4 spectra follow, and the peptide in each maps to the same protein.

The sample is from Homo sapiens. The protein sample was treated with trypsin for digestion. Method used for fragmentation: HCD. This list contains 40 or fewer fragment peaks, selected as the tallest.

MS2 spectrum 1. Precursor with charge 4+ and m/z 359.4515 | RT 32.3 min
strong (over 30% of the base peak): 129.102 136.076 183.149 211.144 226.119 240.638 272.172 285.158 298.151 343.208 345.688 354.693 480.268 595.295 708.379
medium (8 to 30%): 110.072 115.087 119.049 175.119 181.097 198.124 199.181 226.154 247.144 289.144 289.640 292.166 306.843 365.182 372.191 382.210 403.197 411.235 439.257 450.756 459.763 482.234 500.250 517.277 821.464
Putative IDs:
#1 YKPQPLIN(deam)HAPR [almost certain]
Peak assignments: y5 (595.295), y4 (480.268), imm(Y) (136.076), y3 (343.208), y5(2+) (298.151), y6(2+) (354.693), y2 (272.172), y4(2+) (240.638), int PL-CO (183.149), int PL (211.144), y6 (708.379), int PQ (226.119), y8(2+) (459.763), y1 (175.119), b2 (292.166), y5-NH3(2+) (289.640), y7(2+) (411.235), b4-NH3 (500.250), imm(H) (110.072), y8(3+) (306.843), int PLIN(deam) (439.257), int KP (226.154), b4 (517.277), int PQ-CO (198.124), b3-NH3 (372.191), y7 (821.464)

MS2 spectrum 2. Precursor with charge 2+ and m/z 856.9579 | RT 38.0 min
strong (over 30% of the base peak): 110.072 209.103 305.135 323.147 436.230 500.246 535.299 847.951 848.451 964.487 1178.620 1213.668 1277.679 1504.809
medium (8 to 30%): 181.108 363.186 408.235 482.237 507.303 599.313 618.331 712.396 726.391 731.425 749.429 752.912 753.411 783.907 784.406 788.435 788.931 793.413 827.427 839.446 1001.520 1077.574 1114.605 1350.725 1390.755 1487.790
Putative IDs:
#1 HANIVTLHDIVHTDK [almost certain]
Peak assignments: b2 (209.103), precursor-NH3(2+) (848.451), b4 (436.230), y10 (1178.620), y4 (500.246), y11 (1277.679), b5 (535.299), precursor-H2O(2+) (847.951), imm(H) (110.072), b3-H2O (305.135), b3 (323.147), y13 (1504.809), y8 (964.487), b11 (1213.668), b14(2+)+i (784.406), y3 (363.186), a4 (408.235), a2 (181.108), b14(2+) (783.907), y13(2+)+i (753.411), y5 (599.313), y7 (827.427), y9 (1077.574), y14(2+)+i (788.931), y6 (712.396), y13(2+) (752.912), b9 (1001.520), b7 (749.429), b10 (1114.605), b13(2+) (726.391), y12 (1390.755), y4-H2O (482.237), b7-H2O (731.425), y13-NH3 (1487.790), y14(2+) (788.435), b12 (1350.725), a5 (507.303), b6-H2O (618.331)

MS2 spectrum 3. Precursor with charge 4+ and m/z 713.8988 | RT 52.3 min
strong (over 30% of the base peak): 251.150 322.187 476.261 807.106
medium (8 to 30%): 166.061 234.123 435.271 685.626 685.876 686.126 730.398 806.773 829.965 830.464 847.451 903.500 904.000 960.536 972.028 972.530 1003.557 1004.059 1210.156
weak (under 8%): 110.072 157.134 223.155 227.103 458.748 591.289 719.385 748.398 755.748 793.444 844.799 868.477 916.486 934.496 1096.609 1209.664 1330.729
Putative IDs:
#1 IHALPESVSIFSLKEIQLQKDPGFR [almost certain]
Peak assignments: y4 (476.261), y21(3+)+i (807.106), b2 (251.150), b3 (322.187), y21(3+) (806.773), y15(2+)+i (904.000), y24(4+)+i (685.876), y24(4+)+2i (686.126), b4 (435.271), y15(2+) (903.500), y14(2+)+i (830.464), y8 (960.536), y21(2+)+i (1210.156), y24(4+) (685.626), y14(2+) (829.965), int PE (227.103), b9-H2O (916.486), y19(2+) (1096.609), a2 (223.155), imm(H) (110.072), b9-H2O(2+) (458.748), y5 (591.289), b9 (934.496), y21(2+) (1209.664), y6 (719.385), b7 (748.398)

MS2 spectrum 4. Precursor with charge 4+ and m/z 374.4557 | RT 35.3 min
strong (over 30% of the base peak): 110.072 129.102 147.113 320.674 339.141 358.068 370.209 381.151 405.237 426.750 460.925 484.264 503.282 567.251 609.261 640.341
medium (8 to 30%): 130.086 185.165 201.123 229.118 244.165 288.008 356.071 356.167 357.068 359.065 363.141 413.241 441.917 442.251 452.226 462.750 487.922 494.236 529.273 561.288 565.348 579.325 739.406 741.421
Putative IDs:
#1 NGSRLDIVHENLK [almost certain]
Peak assignments: y5(2+) (320.674), y5 (640.341), y6(2+) (370.209), y1-H2O (129.102), int HEN (381.151), y4 (503.282), imm(H) (110.072), y7(2+) (426.750), y8(2+) (484.264), y12(3+) (460.925), y1 (147.113), int HENL (494.236), int LD-CO (201.123), y6 (739.406), y1-NH3 (130.086), y11(3+)+i (442.251), y11(3+) (441.917), int LD (229.118), b10(2+) (561.288), int HEN-H2O (363.141)

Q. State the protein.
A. Cyclin-dependent kinase 17 (CDK17, Q00537).

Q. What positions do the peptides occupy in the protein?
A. NGSRLDIVHENLK (90-102), HANIVTLHDIVHTDK (247-261), YKPQPLINHAPR (430-441), IHALPESVSIFSLKEIQLQKDPGFR (480-504).

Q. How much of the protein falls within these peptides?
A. Residues covered: 65; residues in the protein: 523; coverage: 12%.